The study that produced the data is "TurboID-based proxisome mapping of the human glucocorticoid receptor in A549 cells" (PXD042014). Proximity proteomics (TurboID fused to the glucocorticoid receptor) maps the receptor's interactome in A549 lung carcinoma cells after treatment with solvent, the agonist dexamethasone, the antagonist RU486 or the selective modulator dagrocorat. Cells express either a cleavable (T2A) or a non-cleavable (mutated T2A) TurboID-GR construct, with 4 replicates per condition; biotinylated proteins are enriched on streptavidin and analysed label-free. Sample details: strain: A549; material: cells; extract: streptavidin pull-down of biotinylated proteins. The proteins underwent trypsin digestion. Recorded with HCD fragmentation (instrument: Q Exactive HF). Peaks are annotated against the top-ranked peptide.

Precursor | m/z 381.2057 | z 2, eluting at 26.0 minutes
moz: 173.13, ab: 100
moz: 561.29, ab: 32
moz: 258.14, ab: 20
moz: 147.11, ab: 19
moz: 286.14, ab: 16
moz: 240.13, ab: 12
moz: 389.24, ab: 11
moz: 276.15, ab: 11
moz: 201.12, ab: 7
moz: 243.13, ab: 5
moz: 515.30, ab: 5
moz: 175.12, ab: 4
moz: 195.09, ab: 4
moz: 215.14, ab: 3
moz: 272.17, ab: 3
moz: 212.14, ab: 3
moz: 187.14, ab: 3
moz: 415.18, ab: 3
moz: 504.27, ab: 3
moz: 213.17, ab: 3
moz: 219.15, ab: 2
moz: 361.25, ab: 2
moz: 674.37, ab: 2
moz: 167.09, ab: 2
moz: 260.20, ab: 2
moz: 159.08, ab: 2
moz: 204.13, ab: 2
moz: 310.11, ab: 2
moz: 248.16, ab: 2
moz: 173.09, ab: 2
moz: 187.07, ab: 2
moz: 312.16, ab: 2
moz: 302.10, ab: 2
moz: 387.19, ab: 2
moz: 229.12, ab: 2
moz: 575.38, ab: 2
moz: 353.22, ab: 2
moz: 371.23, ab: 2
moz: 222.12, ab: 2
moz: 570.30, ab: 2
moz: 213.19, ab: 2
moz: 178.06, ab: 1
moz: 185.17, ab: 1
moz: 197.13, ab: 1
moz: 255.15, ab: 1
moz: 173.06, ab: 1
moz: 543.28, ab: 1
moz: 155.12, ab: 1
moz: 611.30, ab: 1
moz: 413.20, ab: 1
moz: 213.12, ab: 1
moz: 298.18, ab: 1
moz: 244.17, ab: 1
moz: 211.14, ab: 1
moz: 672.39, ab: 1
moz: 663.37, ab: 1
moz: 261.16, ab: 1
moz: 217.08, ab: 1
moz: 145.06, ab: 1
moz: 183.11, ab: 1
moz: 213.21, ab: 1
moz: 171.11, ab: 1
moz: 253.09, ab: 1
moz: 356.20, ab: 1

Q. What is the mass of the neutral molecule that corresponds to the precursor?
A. The m/z less the proton mass (1.00728), all multiplied by 2, is 760.397 Da.

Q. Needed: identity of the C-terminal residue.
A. Lysine (K)

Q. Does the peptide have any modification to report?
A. No, there is none to report.

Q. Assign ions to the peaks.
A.
y1 147.11
y2 276.15
y3 389.24
y4 504.27
y5 561.29
y6 674.37
b2 201.12
b3 258.14
y3-H2O 371.23
y5-H2O 543.28
b2-H2O 183.11
b3-H2O 240.13
a2 173.13
internal GD-CO 145.06
internal LG 171.11
internal GD 173.06
internal LE-CO 215.14
internal DL 229.12
internal LE 243.13
internal LGD 286.14
internal GDLE 415.18

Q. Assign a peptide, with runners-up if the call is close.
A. SLGDLEK [secure]

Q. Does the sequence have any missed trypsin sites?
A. No missed cleavages.

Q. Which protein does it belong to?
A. SWI/SNF-related matrix-associated actin-dependent regulator of chromatin subfamily A member 2 (SMARCA2, P51531), residues 1463 to 1469; the same sequence is also encoded elsewhere (other genes: 1).

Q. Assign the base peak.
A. The ion a2 accounts for m/z 173.13: the first 2 residues (SL), charge 1+, minus CO.